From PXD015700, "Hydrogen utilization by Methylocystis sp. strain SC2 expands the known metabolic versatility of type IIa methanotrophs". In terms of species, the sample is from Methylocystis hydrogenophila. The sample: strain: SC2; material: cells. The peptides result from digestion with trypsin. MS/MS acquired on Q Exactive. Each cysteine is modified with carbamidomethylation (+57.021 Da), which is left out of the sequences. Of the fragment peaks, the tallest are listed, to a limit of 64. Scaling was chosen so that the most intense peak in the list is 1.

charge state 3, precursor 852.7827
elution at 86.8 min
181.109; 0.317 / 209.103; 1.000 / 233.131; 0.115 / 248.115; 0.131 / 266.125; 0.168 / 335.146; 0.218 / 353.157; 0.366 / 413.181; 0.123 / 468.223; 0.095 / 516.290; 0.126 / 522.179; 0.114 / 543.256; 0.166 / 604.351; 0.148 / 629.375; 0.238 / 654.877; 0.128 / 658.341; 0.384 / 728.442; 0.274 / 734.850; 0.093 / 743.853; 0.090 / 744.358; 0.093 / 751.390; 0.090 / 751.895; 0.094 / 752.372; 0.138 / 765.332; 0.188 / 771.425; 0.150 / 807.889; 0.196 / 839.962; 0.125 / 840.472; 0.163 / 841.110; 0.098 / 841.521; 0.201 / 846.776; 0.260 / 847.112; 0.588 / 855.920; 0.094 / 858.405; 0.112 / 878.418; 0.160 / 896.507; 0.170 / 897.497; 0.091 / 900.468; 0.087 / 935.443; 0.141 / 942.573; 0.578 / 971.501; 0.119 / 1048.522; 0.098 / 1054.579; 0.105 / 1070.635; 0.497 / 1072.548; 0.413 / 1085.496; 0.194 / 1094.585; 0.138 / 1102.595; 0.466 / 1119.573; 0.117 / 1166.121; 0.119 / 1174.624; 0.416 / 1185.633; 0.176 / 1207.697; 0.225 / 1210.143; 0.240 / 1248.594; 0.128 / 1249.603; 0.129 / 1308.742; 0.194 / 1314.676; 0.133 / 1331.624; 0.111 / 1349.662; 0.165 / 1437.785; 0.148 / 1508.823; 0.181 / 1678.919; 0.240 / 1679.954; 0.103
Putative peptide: HAGSPWEIGLAETHQTLVLNNLR
Posterior probability: 99%
Could also be: none in contention
PTMs: none; Calculated mass: 2555.3245 Da; Share of listed intensity explained: 75%; Bonds covered: 17 of 22; Order taken from the database: P5-E7, N20-R23
Explained peaks:
516.29,y4
629.38,y5
728.44,y6
841.52,y7
942.57,y8
1070.64,y9
1207.70,y10
604.35,y10++
1308.74,y11
654.88,y11++
1437.79,y12
1508.82,y13
1678.92,y15
839.96,y15++
896.51,y16++
1102.60,y19++
1174.62,y21++
1210.14,y22++
209.10,b2
266.13,b3
353.16,b4
765.33,b7
878.42,b8
935.44,b9
468.22,b9++
1048.52,b10
1119.57,b11
1248.59,b12
1349.66,b13
743.85,b14++
807.89,b15++
858.41,b16++
1166.12,y21-NH3++
248.12,b3-H2O
335.15,b4-H2O
734.85,b14-H2O++
181.11,a2
846.78,precursor-H2O+++
847.11,precursor-NH3+++
413.18,internal PWE
744.36,b14++ isotope
1249.60,b12 isotope